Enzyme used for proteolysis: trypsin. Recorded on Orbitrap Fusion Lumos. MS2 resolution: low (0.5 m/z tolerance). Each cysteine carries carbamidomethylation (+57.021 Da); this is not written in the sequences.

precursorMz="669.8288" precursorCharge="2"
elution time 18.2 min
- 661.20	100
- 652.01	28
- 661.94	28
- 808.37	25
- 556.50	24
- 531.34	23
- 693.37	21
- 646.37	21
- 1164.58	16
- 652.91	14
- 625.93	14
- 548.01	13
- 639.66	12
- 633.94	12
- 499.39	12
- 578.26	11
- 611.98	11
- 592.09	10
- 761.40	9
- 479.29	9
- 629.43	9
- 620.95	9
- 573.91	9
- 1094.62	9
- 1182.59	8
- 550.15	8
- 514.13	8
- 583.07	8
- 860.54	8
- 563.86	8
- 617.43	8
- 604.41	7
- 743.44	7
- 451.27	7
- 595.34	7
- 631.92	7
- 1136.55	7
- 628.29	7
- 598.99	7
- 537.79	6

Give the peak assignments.
661.20,parent-H2O^2
808.37,b7
556.50,y9^2
531.34,y4
693.37,b6
646.37,y5
1164.58,b10
499.39,y8^2
578.26,b5
761.40,y6
479.29,b4
860.54,y7
743.44,y6-H2O
451.27,a4
1136.55,a10
628.29,y5-H2O

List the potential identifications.
VQNHVDDARER (0.99)

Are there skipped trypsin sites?
1 skipped, after R9.

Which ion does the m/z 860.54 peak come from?
What appears at m/z 860.54 is y7, namely the last 7 residues (VDDARER), charge 1+.

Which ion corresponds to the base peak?
Peak at m/z 661.20, assigned parent-H2O^2: the whole peptide after loss of water.

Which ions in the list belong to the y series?
y4, y5, y6, y7, y8 and y9.